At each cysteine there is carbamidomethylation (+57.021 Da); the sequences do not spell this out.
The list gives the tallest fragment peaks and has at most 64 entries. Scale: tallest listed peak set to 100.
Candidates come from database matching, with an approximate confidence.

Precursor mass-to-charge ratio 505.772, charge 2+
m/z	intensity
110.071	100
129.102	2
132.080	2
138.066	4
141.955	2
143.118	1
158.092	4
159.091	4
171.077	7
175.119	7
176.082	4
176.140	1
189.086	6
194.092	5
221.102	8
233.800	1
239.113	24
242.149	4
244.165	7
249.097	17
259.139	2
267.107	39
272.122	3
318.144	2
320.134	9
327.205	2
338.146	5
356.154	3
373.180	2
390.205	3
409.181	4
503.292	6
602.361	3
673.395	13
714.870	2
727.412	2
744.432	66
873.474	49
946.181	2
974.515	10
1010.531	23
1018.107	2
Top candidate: HEAAVLNSR(+14.02)
Match confidence: doubtful
Annotation: 110.071: immonium H, 744.432: y7, 873.474: y8, 267.107: b2, 239.113: a2, 1010.531: parent, 249.097: b2-H2O, 673.395: y6, 320.134: b3-H2O, 503.292: y4, 338.146: b3, 242.149: internal-AAV, 409.181: b4, 272.122: internal-EAA, 602.361: y5, 390.205: y3, 373.180: y3-NH3, 259.139: y2-NH3, 727.412: y7-NH3

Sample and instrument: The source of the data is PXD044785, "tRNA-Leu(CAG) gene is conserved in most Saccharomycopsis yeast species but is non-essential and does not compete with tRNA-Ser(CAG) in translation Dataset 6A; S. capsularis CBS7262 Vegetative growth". The sample under study is from Saccharomycopsis capsularis. Recorded for this sample: strain: CBS7262; material: cells; time: vegetative growth, 3 days; medium: YPD agar. Digestion was done with trypsin. Measurements were performed with Q Exactive as the instrument. Processing: isotope clusters collapsed and converted to charge 1; other peaks left as measured.